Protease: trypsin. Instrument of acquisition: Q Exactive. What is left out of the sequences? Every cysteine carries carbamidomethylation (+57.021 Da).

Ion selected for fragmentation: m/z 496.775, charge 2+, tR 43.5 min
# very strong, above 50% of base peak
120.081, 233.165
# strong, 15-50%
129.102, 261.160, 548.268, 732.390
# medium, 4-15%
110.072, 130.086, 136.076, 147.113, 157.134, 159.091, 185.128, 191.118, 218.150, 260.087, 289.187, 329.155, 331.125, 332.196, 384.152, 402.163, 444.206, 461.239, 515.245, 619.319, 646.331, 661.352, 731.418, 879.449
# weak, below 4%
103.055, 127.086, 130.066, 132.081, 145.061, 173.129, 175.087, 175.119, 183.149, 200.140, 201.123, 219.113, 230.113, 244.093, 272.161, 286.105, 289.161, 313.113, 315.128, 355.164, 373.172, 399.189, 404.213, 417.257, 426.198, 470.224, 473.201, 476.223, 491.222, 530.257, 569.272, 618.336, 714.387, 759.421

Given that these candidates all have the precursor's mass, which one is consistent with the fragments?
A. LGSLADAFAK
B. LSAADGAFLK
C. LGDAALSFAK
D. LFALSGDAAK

The answer is LFALSGDAAK, option D. Matched b and y ion counts: 3 for A, 5 for B, 3 for C and 11 for D.

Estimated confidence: 99%
Peak identities: 120.081 -> Imm-F, 129.102 -> y1-18, 130.086 -> y1-17, 145.061 -> int. SG, 147.113 -> y1, 157.134 -> int. AL-28, 185.128 -> int. AL, 191.118 -> int. FA-28, 200.140 -> y2-18, 201.123 -> y2-17, 218.150 -> y2, 219.113 -> int. FA, 233.165 -> a2, 244.093 -> int. GDA, 260.087 -> int. SGD, 261.160 -> b2, 272.161 -> y3-17, 289.187 -> y3, 315.128 -> int. GDAA, 331.125 -> int. SGDA, 332.196 -> b3, 373.172 -> int. LSGD, 404.213 -> y4, 444.206 -> y5-17, 461.239 -> y5, 530.257 -> y6-18, 548.268 -> y6, 661.352 -> y7, 732.390 -> y8, 879.449 -> y9